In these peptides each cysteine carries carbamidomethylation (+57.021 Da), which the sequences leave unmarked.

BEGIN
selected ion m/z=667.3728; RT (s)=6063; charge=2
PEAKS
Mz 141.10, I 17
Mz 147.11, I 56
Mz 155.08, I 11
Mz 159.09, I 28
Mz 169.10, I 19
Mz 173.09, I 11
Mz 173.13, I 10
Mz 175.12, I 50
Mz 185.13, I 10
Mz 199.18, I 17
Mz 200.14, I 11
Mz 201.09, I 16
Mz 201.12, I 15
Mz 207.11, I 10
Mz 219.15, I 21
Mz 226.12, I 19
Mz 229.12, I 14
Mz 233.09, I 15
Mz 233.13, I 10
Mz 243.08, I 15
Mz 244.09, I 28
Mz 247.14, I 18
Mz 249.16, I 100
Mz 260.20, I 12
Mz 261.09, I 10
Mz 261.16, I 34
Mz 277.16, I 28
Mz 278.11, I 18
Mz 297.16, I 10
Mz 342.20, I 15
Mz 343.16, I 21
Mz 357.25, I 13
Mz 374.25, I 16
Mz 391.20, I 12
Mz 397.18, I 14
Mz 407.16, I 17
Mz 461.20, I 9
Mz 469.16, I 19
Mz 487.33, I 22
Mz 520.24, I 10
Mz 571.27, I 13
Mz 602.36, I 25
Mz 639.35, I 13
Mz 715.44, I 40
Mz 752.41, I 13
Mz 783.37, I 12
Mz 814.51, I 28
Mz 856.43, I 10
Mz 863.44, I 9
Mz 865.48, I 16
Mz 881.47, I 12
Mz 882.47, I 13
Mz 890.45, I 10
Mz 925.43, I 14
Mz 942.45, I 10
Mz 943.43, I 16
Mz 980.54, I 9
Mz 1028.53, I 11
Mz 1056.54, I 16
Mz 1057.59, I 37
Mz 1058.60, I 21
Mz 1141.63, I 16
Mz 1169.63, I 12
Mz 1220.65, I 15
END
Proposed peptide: IYNEVIDLLNK, secure
Modifications: none; Elemental formula: C61H100N14O19; Calculated mass: 1332.7289 Da; Backbone bonds with an ion: 10 of 10; Protein: 28S ribosomal protein S27, mitochondrial (A0A8R1WHZ8); Location: 282-292; Neutral mass: 1332.731 Da
Explained peaks: y(1) 147.11 | a(2) 249.16 | y(2) 261.16 | b(2) 277.16 | int(EVI) 342.20 | int(NEV) 343.16 | y(3) 374.25 | b(3) 391.20 | int(YNE) 407.16 | y(4) 487.33 | b(4) 520.24 | y(5) 602.36 | y(6) 715.44 | y(7) 814.51 | y(9) 1057.59 | b(10)-H2O 1169.63 | y(10) 1220.65

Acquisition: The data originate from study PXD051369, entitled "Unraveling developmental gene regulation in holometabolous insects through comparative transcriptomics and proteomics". The biological source of the sample is Bombyx mori. Experimental condition: material: whole animal; time: egg, freshly laid (white); stage: egg. Protein digestion was performed with trypsin. Spectra from Orbitrap Exploris 480, fragmentation method HCD.